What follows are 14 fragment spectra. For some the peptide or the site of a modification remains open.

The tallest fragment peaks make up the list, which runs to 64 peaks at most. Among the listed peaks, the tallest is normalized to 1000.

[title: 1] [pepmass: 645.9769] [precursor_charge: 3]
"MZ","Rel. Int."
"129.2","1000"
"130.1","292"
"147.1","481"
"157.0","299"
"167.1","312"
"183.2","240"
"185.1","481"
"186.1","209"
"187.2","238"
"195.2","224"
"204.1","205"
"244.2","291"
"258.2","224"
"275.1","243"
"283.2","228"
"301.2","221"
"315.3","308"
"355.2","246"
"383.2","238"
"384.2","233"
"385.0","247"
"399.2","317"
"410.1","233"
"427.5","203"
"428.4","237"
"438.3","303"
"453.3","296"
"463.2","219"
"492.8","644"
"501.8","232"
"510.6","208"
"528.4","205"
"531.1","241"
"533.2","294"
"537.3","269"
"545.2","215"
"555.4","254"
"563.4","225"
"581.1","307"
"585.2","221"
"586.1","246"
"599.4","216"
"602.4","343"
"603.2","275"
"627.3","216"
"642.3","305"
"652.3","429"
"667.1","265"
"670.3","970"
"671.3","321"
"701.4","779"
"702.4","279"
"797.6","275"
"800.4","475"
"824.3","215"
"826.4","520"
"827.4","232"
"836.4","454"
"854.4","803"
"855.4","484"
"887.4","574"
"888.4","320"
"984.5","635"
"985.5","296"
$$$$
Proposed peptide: AGGGRPSSPSPSVVS(+79.97)EKEK (confidence 95%)
Organism: Mus musculus | Order taken from the database: A1-R5, P6-S8, P9-S10, S12-E18
Peaks accounted for:
129.2,b2 or y1-18
670.3,b8
854.4,b10
701.4,y6-98
492.8,y9-98^2+
887.4,y8-98
855.4,b10 isotope
147.1,y1
800.4,y7-98
602.4,y5-98
671.3,b8 isotope
888.4,y8-98 isotope
399.2,b5
985.5,y8
585.2,y10^2+ or y11-98^2+

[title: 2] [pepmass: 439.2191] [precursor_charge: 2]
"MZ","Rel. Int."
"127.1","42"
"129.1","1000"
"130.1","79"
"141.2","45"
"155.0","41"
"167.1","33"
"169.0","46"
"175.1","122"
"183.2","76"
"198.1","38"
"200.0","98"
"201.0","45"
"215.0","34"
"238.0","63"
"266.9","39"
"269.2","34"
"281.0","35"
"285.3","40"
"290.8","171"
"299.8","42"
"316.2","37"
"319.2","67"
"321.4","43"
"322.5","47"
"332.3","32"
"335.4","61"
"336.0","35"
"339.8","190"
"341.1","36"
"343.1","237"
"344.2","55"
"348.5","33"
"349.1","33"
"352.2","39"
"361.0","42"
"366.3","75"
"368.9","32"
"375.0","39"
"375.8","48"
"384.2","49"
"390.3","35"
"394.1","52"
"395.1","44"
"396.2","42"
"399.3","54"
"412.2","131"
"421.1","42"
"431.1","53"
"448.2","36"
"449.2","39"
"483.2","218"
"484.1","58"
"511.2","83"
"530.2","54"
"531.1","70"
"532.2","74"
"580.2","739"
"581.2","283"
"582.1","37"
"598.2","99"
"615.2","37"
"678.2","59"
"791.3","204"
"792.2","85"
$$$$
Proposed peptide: AKPAS(+79.97)PAR (confidence 99%)
Organism: Mus musculus | Order taken from the database: A1-K2, A4-S5, P6-A7
Peaks accounted for:
580.2,y6-98
581.2,y5
343.1,y3
483.2,y5-98
339.8,y6^2+
290.8,y6-98^2+
412.2,y4-98
175.1,y1
200.0,b2
678.2,y6
484.1,y5-98 isotope
615.2,b6-17
582.1,y5 isotope

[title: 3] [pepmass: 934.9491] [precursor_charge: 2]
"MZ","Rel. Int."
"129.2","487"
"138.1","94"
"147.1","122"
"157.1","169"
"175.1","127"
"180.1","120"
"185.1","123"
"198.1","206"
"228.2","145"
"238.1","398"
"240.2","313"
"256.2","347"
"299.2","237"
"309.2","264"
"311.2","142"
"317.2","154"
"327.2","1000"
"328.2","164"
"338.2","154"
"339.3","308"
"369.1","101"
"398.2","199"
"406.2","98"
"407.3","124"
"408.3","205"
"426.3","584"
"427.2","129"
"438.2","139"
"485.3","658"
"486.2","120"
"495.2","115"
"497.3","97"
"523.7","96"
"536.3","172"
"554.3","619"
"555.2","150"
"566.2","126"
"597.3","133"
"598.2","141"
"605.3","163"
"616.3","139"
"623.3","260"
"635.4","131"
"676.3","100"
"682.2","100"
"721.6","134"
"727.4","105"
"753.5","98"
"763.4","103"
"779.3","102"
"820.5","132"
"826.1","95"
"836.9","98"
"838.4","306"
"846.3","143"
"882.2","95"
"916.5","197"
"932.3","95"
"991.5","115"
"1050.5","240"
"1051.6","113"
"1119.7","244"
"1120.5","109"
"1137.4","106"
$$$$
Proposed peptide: SPAAVKS(+79.97)PAEAKS(+79.97)PAAVK (confidence 85%); S(+79.97)PAAVKSPAEAKS(+79.97)PAAVK (confidence 15%)
Localization is not certain.
Organism: Mus musculus | Order taken from the database: S1-P2, K6-P8, A9-S13, P14-A15, A16-V17
Peaks accounted for (first sequence):
327.2,b4
485.3,y5
554.3,b6 or y6-98
426.3,b5
129.2,y1-18
238.1,b3-18
256.2,b3
309.2,b4-18
623.3,b7-98
1119.7,b12-98
299.2,a4 or y3-18
408.3,b5-18
398.2,a5
536.3,b6-18
157.1,a2
317.2,y3
228.2,a3 or y2-18
427.2,b5 isotope
185.1,b2
147.1,y1
486.2,y5 isotope
991.5,b11-98
1051.6,y10
1120.5,b12-98 isotope
763.4,y7-17 or b16-98^2+
753.5,y8-98

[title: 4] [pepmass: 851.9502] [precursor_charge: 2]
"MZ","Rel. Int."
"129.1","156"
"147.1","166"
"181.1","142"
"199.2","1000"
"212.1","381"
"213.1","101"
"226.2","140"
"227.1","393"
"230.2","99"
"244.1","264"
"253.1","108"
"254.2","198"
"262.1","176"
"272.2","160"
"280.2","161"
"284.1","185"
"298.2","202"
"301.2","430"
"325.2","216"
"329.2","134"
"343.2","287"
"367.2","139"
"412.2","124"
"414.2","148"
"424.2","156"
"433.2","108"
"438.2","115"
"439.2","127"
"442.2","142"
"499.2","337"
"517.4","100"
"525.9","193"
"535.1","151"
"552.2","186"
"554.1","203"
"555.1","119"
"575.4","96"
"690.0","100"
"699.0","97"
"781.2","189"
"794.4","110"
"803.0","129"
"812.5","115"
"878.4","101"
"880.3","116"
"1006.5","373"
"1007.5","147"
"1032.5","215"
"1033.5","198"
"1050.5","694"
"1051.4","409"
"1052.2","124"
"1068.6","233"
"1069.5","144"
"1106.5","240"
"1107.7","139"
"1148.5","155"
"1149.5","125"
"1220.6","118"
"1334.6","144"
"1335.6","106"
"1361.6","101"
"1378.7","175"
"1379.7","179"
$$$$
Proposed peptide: LIGTAVPQRTS(+79.97)PTGPK (confidence 80%); LIGTAVPQRT(+79.97)SPTGPK (confidence 15%)
Localization is not certain.
Organism: Mus musculus
Peaks accounted for (first sequence):
199.2,a2
1050.5,y10-98
301.2,y3
227.1,b2
499.2,y5
244.1,y2
1106.5,b11-98
284.1,b3
1379.7,y14-98 isotope
1378.7,y14-98
147.1,y1
129.1,y1-18
1148.5,y10
226.2,y2-18
367.2,b4-18
1107.7,b11-98 isotope
803.0,precursor-98^2+
1149.5,y10 isotope
1220.6,y12-98
438.2,b5-18
690.0,y14-98^2+

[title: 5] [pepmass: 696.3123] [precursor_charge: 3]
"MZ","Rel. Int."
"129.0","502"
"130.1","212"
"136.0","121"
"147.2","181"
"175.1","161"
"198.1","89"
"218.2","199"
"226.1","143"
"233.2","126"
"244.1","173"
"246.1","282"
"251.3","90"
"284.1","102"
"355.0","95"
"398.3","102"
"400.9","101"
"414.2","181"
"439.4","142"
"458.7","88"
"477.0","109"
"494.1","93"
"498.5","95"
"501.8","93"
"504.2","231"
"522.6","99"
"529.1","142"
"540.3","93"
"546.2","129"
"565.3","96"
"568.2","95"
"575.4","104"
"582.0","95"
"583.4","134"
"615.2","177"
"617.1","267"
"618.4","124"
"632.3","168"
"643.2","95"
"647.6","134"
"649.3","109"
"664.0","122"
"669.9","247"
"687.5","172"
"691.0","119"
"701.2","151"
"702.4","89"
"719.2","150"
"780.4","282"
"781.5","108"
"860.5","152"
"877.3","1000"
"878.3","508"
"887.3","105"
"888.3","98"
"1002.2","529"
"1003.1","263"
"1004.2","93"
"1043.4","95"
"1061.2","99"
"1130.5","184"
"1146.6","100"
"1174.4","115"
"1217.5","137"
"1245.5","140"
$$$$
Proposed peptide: KREDCS(+79.97)PADKPYIEEAR (confidence 50%); KREDCSPADKPY(+79.97)IEEAR (confidence 45%)
Localization is not certain.
Organism: Mus musculus
Peaks accounted for (first sequence):
877.3,y7
878.3,y7 isotope
246.1,y2
780.4,y6
617.1,y5
504.2,y4
414.2,b3
615.2,b5-17
632.3,b5
175.1,y1
701.2,b6-98
439.4,y7^2+
136.0,Imm-Y
781.5,y6 isotope

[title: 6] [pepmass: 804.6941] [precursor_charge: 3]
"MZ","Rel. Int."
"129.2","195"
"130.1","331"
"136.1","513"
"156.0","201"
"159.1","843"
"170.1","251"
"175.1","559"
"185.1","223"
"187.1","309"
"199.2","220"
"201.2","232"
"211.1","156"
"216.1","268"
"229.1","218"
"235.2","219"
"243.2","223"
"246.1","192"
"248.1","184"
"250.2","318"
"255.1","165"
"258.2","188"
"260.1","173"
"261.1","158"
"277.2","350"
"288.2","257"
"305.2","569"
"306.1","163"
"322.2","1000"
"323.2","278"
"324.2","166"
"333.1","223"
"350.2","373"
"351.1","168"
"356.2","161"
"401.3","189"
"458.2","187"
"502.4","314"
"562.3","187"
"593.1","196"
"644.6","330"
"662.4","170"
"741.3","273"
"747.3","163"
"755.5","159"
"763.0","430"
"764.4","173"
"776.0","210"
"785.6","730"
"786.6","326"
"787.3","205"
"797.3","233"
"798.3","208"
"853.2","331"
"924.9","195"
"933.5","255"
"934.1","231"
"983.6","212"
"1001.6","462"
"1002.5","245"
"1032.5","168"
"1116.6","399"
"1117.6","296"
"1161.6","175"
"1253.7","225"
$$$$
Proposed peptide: WYVGSQS(+79.97)PSSHDSEPWTILR (confidence 90%)
Organism: Mus musculus | Order taken from the database: W1-Y2, V3-S7, P8-S10, S13-E14, P15-W16
Peaks accounted for:
322.2,a2
159.1,Imm-W
785.6,y6
175.1,y1
136.1,Imm-Y
1001.6,y8
763.0,y13^2+
1116.6,y9
350.2,b2
786.6,y6 isotope
502.4,y4
1117.6,y9 isotope
288.2,y2
933.5,y17-98^2+
1002.5,y8 isotope
201.2,y3^2+
1253.7,y10
983.6,y8-18
401.3,y3

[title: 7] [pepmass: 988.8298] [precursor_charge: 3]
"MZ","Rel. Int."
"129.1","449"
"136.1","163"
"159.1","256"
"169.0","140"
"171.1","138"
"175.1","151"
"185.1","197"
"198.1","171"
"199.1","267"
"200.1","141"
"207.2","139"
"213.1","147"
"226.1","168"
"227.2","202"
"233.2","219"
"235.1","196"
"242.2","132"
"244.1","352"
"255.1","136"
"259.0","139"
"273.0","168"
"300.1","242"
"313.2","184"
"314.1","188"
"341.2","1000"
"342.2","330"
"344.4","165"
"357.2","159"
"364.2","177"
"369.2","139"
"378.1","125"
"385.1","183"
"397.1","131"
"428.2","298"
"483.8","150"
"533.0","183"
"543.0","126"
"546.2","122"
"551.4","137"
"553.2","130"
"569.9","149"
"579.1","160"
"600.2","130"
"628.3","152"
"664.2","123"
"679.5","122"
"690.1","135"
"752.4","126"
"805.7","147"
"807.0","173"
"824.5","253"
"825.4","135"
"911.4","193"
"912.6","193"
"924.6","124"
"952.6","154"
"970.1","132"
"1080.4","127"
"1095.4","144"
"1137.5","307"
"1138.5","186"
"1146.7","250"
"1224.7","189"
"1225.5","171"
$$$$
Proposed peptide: no confident match

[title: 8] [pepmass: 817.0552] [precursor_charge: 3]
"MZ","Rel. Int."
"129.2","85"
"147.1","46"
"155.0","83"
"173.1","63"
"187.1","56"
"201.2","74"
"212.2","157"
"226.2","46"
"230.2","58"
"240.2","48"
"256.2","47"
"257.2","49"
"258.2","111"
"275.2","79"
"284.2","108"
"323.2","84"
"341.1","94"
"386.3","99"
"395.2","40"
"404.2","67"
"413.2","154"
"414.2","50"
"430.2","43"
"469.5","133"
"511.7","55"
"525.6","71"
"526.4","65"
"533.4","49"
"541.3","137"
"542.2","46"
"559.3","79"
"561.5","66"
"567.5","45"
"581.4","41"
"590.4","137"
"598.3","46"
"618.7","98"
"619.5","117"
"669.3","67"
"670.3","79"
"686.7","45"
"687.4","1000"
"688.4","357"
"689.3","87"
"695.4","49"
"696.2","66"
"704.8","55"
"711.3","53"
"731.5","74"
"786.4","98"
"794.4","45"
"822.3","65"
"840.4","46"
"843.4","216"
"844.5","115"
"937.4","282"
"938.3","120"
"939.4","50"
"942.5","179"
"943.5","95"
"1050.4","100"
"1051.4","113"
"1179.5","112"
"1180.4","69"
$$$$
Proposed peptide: AST(+79.97)PKEQDLEGATVVGVPGEEQK (confidence 80%); AS(+79.97)TPKEQDLEGATVVGVPGEEQK (confidence 20%)
Localization is not certain.
Organism: Mus musculus
Peaks accounted for (first sequence):
687.4,y6
688.4,y6 isotope
937.4,b8
843.4,y8
942.5,y9
541.3,b10-98^2+
590.4,y5 or b10^2+
469.5,b8^2+
938.3,b8 isotope
844.5,y8 isotope
1179.5,b10
258.2,y2-17
1050.4,b9
386.3,y3-18
618.7,b11^2+
786.4,y7
943.5,y9 isotope
129.2,y1-18
670.3,y6-17
275.2,y2
1180.4,b10 isotope
669.3,y6-18
404.2,y3
822.3,b7
257.2,y2-18
533.4,y4
147.1,y1
598.3,y12-18^2+
794.4,a7

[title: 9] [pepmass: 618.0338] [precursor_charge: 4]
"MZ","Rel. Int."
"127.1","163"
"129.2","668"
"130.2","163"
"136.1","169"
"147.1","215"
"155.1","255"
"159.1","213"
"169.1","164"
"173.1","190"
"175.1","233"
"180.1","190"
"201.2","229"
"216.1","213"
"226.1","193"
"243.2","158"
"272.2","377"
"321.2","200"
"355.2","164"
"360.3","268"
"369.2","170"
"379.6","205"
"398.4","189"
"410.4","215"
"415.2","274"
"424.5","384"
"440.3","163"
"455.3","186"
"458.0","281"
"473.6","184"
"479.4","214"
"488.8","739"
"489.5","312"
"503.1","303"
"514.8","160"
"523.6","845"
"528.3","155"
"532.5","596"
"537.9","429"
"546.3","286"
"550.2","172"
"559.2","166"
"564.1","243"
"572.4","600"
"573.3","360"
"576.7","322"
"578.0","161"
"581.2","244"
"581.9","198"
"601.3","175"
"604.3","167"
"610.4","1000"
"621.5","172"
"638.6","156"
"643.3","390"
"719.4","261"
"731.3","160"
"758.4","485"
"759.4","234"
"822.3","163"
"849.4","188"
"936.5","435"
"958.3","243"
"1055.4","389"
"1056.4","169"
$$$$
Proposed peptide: RQLS(+79.97)HDQESVGPPSLDGQHSSK (confidence 98%)
Organism: Mus musculus | Order taken from the database: R1-L3, S4-E8, V10-G11, S14-L15, G17-H19
Peaks accounted for:
610.4,b11-98^2+
488.8,b8-98^2+
129.2,a1 or y1-18
532.5,b9-98^2+
758.4,y7
537.9,b8^2+
643.3,y6
1055.4,y10
424.5,b7-98^2+
576.7,y11^2+
360.3,b6-98^2+
719.4,b6-98
581.2,b9^2+
958.3,y9
759.4,y7 isotope
147.1,y1
216.1,y2-18
321.2,y3
398.4,b3
604.3,b5-98
528.3,y10^2+

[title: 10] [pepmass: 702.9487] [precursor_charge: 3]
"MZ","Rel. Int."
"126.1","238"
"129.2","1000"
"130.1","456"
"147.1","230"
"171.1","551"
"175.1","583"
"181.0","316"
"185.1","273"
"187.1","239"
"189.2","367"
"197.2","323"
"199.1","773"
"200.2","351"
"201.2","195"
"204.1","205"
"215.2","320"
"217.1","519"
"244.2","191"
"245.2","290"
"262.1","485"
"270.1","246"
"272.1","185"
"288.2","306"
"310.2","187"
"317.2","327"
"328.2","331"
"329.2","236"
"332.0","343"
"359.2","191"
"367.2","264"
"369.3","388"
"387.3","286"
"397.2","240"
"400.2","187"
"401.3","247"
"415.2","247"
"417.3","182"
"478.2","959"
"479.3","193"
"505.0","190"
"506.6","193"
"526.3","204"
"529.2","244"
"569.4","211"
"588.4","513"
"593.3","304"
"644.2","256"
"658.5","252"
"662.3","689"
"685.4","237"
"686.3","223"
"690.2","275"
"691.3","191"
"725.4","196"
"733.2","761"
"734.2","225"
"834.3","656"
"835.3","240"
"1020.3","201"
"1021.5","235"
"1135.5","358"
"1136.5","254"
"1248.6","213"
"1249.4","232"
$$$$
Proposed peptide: ESESEAKLDGETAS(+79.97)DSESR (confidence 98%)
Organism: Mus musculus | Order taken from the database: E1-S2, E3-E11, T12-S14, S16-E17
Peaks accounted for:
478.2,y4
733.2,y7-98
662.3,y6-98
834.3,y8-98
175.1,y1
217.1,b2
588.4,b11^2+
262.1,y2
189.2,a2
593.3,y5
245.2,y2-17
367.2,y7-98^2+
415.2,b4-18
835.3,y8-98 isotope
734.2,y7-98 isotope
479.3,y4 isotope
244.2,y2-18

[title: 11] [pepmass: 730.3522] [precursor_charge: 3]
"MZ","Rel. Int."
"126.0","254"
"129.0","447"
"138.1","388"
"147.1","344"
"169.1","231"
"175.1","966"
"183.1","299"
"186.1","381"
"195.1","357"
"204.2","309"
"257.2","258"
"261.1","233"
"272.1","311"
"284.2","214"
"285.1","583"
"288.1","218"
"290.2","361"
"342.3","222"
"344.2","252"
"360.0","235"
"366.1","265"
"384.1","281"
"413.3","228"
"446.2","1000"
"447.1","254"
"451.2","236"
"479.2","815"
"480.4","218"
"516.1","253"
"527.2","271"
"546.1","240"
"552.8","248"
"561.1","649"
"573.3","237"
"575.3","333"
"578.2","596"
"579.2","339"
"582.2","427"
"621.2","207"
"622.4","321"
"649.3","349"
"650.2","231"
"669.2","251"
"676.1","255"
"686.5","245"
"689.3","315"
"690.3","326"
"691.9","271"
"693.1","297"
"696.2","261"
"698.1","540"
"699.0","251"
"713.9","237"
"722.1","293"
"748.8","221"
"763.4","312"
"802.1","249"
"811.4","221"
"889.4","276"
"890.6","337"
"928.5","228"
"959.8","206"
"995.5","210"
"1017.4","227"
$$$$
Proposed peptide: HGGGGIVANLS(+79.97)EQSLKDGVDR (confidence 85%); HGGGGIVANLSEQS(+79.97)LKDGVDR (confidence 10%)
Localization is not certain.
Organism: Mus musculus | Order taken from the database: H1-G5, L10-Q13, S14-L15, G18-V19
Peaks accounted for (first sequence):
446.2,y4
175.1,y1
479.2,b6
561.1,y5
578.2,b7
698.1,precursor-98^3+
582.2,b17^3+
290.2,y2
195.1,b2 or y3^2+
649.3,b8
689.3,y6
763.4,b9
889.4,y8
366.1,b5
447.1,y4 isotope
713.9,y12^2+
451.2,a6
1017.4,y9 or y20-18^2+

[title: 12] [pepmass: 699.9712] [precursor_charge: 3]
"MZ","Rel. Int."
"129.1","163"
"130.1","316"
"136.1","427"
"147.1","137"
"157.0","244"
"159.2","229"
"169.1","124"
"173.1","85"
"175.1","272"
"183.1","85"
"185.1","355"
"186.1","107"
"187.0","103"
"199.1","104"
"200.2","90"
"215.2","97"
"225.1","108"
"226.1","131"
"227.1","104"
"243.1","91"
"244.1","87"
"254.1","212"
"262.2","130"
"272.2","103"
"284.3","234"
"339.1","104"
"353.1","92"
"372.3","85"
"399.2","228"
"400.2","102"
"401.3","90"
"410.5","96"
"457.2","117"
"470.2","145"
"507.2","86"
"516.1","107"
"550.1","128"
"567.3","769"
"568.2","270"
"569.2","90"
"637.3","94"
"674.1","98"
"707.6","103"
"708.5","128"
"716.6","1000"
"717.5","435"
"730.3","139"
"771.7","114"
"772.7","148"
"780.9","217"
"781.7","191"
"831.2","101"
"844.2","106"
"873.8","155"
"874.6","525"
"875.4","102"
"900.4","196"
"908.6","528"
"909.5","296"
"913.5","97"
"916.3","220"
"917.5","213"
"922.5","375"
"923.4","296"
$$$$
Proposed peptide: SPS(+79.97)WEPFRDWYPAHSR (confidence 75%); S(+79.97)PSWEPFRDWYPAHSR (confidence 25%)
Localization is not certain.
Organism: Mus musculus
Peaks accounted for (first sequence):
716.6,y11^2+
567.3,y5
908.6,y14-98^2+
136.1,Imm-Y
185.1,b2
175.1,y1
568.2,y5 isotope
157.0,a2 or y1-18
284.3,y5^2+
159.2,Imm-W
399.2,y3
916.3,y7
780.9,y12^2+
254.1,b3-98
873.8,y13^2+
470.2,y4
730.3,y6
262.2,y2
516.1,y8^2+
913.5,b15-98^2+

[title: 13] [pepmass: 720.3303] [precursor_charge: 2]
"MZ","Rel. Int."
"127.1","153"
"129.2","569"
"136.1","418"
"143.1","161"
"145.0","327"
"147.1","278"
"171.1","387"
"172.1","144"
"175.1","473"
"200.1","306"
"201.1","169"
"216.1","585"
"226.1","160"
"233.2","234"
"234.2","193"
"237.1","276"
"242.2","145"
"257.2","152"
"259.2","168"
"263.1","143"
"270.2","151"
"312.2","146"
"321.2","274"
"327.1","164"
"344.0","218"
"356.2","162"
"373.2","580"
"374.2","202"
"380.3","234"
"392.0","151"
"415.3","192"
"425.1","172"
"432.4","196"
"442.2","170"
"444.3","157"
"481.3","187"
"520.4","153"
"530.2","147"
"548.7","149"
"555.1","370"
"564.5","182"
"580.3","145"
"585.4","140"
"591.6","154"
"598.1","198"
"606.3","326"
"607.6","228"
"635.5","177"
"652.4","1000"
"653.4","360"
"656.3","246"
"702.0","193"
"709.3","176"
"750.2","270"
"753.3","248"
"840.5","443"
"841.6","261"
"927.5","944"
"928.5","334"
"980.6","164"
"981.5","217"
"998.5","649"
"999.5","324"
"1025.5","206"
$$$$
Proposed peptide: SGAQASSTPLS(+79.97)PTR (confidence 95%)
Organism: Mus musculus | Order taken from the database: S1-G2, S6-T8, P9-S11, P12-T13
Peaks accounted for:
652.4,y6-98
927.5,y9-98
998.5,y10-98
216.1,b3
373.2,y3
175.1,y1
840.5,y8-98
928.5,y9-98 isotope
145.0,b2
999.5,y10-98 isotope
750.2,y6
841.6,y8-98 isotope
753.3,y7-98
344.0,b4
1025.5,y9
374.2,y3 isotope
415.3,b5
442.2,y4-98
259.2,y2-17
327.1,b4-17
356.2,y3-17
127.1,b2-18
548.7,y10^2+

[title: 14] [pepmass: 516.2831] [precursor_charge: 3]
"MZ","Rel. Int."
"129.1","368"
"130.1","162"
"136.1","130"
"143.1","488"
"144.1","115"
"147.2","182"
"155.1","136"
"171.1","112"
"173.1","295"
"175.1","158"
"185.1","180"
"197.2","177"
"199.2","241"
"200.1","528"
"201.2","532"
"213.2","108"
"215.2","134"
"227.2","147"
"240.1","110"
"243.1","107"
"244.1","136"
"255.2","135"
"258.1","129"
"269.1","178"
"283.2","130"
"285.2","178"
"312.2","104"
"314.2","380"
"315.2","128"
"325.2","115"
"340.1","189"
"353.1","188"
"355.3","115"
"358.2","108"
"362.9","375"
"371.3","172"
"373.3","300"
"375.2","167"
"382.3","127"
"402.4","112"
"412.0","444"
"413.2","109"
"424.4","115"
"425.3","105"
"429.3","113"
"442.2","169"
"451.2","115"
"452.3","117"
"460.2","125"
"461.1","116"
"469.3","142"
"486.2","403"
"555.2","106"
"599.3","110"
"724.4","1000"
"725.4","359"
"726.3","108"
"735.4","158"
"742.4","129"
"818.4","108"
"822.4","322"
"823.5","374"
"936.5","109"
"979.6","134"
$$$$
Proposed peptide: AAGISLIVPGKS(+79.97)PTR (confidence 90%); AAGISLIVPGKSPT(+79.97)R (confidence 10%)
Localization is not certain.
Organism: Mus musculus | Order taken from the database: I4-V8, P9-S12, P13-T14
Peaks accounted for (first sequence):
724.4,y7-98
200.1,b3
143.1,b2
412.0,b9^2+ or y7^2+
314.2,b7^2+ or y6-98^2+
362.9,y7-98^2+ or b8^2+
823.5,y8-98
822.4,y7
373.3,y3
285.2,a4
442.2,y4-98
175.1,y1
469.3,y13^3+ or y9-98^2+

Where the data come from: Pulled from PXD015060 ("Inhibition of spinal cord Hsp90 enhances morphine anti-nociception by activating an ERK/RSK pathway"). The biological source of the sample is Mus musculus. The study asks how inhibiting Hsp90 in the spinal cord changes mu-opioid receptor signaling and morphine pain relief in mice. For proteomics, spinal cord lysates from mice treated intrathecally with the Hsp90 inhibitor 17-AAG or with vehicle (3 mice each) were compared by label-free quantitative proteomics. The measurements were made on Orbitrap Fusion Lumos. Fragments were measured at unit resolution, so match them within 0.5 m/z.